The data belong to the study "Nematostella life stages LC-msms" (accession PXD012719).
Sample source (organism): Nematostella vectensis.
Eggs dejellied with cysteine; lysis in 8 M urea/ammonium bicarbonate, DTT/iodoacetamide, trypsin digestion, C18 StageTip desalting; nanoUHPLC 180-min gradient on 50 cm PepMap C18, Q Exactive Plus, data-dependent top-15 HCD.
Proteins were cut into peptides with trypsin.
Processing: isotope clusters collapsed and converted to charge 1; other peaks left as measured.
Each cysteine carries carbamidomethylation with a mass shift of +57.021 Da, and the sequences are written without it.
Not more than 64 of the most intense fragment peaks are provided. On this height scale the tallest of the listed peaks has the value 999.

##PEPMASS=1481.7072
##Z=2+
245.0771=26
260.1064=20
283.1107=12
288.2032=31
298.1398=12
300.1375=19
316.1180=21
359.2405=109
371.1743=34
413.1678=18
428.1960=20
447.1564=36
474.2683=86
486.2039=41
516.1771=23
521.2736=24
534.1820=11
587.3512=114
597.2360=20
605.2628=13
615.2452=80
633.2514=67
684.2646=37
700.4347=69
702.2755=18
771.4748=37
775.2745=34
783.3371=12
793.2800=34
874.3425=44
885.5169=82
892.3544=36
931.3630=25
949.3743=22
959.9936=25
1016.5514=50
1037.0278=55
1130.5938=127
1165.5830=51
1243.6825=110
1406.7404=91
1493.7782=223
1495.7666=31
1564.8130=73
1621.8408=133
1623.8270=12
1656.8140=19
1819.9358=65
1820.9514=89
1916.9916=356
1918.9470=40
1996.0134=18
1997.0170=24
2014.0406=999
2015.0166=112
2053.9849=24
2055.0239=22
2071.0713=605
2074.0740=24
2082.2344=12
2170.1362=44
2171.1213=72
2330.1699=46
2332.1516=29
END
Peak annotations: {"288.2032": "y2 +IR", "359.2405": "y3 +A", "474.2683": "y4 +D", "587.3512": "y5 +L", "700.4347": "y6 +I", "771.4748": "y7 +A", "885.5169": "y8 +N", "1016.5514": "y9 +M", "1130.5938": "y10 +N", "1243.6825": "y11 +L", "1406.7404": "y12 +Y", "1493.7782": "y13 +S", "1564.8130": "y14 +A", "1621.8408": "y15 +G", "1819.9358": "y17 +PT", "1916.9916": "y18 +P", "2014.0406": "y19 +P", "2071.0713": "y20 +G", "2170.1362": "y21 +V", "2330.1699": "y22 +C", "1165.5830": "y22 2+", "447.1564": "b4", "534.1820": "b5 +S", "633.2514": "b6 +V", "793.2800": "b7 +C", "892.3544": "b8 +V", "949.3743": "b9 +G", "1996.0134": "y19-H2O", "1997.0170": "y19-NH3", "516.1771": "b5-H2O", "615.2452": "b6-H2O", "775.2745": "b7-H2O", "874.3425": "b8-H2O", "931.3630": "b9-H2O", "605.2628": "a6", "245.0771": "internal DE", "260.1064": "internal VC", "521.2736": "internal PPPTGA", "1820.9514": "y17 isotope", "2171.1213": "y21 isotope"}
Proposed sequence: MADESVCVGPPPTGASYLNMNAILDAIR, confident
Modifications: only the fixed ones
Monoisotopic mass: 2961.4035 Da
Cleavages seen: 22 of 27
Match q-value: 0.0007
From protein: Propionyl-CoA carboxylase alpha chain, mitochondrial (NEMVEDRAFT_v1g171935, A7SLP5)